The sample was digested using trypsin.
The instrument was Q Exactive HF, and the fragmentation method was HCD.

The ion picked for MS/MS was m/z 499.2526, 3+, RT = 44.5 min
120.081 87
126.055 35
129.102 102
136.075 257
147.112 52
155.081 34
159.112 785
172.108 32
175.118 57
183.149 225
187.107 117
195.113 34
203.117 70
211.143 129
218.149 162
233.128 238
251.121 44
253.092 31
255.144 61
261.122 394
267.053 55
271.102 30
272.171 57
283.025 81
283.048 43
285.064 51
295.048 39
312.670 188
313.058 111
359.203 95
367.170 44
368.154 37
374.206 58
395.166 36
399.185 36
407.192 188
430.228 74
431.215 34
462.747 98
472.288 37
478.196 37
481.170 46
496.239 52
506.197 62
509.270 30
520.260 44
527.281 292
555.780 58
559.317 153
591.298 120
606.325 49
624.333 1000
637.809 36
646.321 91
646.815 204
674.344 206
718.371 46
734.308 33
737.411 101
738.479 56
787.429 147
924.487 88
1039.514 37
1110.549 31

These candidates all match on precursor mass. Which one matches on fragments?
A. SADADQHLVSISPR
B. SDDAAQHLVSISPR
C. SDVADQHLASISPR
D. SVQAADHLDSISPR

D = SVQAADHLDSISPR. Matched b and y ions: 5 for A, 5 for B, 5 for C and 15 for D.

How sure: confident
Explained peaks: a2+ (159.112); y1+ (175.118); b2+ (187.107); y2-NH3+ (255.144); y2+ (272.171); y3+ (359.203); AADH internal (395.166); y8++ (462.747); y4+ (472.288); y9++ (520.260); y10++ (555.780); y5+ (559.317); y11++ (591.298); y12-H2O++ (646.321); y12-NH3++ (646.815); y6+ (674.344); y7+ (787.429); y8+ (924.487); y9+ (1039.514); y10+ (1110.549)